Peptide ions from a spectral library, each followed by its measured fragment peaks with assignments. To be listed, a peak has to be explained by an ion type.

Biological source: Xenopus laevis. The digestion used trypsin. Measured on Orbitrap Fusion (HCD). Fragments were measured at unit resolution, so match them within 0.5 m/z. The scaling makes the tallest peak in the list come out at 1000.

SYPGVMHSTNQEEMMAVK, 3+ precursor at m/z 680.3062
129.08/290(y1-H2O)  136.02/255(imm Y)  147.03/223(y1)  223.07/1000(a2)  246.12/128(y2)  317.15/84(y3)
448.35/139(y4)  591.06/145(y10 2+ or y16-H2O 3+)  597.28/155(y16 3+)  703.25/114(y12 2+)  708.32/121(y6)  768.63/124(y13 2+)
846.60/218(y15 2+)  895.11/270(y16 2+)  1079.51/61(y9)  1180.51/50(y10)  1267.62/64(y11)  1404.71/57(y12)
1405.66/50(y12 isotope)
Estimated probability: 99%

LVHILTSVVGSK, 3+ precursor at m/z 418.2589
129.14/1000(y1-H2O)  147.11/708(y1)  185.13/490(a2)  291.14/720(y3)  350.18/814(b3)  390.25/810(y4)
463.22/270(b4)  576.36/263(y6 or b5)  660.39/114(y7-NH3)  677.42/188(y7 or b6)  746.41/136(b7-H2O)
Estimated probability: 98%